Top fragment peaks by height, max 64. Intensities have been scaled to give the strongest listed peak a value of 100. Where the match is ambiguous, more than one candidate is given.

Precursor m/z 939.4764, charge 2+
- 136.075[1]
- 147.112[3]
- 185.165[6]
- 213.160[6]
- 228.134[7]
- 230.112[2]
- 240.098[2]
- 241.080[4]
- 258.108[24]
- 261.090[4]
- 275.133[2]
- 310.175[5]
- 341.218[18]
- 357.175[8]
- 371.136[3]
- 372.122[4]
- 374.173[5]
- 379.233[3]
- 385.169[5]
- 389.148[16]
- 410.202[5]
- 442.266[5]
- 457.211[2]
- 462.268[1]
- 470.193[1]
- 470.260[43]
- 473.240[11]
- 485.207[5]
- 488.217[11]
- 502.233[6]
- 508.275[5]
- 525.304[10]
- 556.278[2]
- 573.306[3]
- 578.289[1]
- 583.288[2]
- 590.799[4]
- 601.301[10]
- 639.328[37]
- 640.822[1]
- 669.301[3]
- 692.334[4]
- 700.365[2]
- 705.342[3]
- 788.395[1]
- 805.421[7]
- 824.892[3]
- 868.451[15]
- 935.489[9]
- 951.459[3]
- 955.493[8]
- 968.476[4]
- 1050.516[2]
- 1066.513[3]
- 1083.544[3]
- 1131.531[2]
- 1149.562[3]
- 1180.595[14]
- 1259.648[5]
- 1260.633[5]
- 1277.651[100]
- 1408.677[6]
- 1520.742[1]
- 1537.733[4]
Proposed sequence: IVQEMPPQSPANIYYK, high
Molecular formula: C86H132N20O25S; Calculated monoisotopic mass: 1876.9393 Da; Bonds covered: 12 of 15; Residues the ladder does not order: I1-V2, P10-A11, N12-I13
Matched peaks: 136.075 [Imm-Y], 147.112 [y_1], 185.165 [a_2], 213.160 [b_2], 228.134 [int(VQ)], 230.112 [int(QE-CO)], 240.098 [int(QE-H2O)], 258.108 [int(QE)], 261.090 [int(EM)], 310.175 [y_2], 341.218 [b_3], 357.175 [int(VQE)], 371.136 [int(QEM-H2O)], 389.148 [int(QEM)], 410.202 [int(PPQS)], 442.266 [a_4], 470.260 [b_4], 473.240 [y_3], 488.217 [int(VQEM)], 573.306 [a_5], 578.289 [int(PPQSPA)], 583.288 [b_5-H2O], 590.799 [y_10²⁺], 601.301 [b_5], 639.328 [y_11²⁺], 700.365 [y_5], 824.892 [y_14-NH3²⁺], 868.451 [y_7], 955.493 [y_8], 1066.513 [y_9-NH3], 1083.544 [y_9], 1180.595 [y_10], 1259.648 [y_11-H2O], 1260.633 [y_11-NH3], 1277.651 [y_11], 1408.677 [y_12], 1537.733 [y_13]

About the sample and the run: Sample species: Homo sapiens. The fragments were produced by HCD.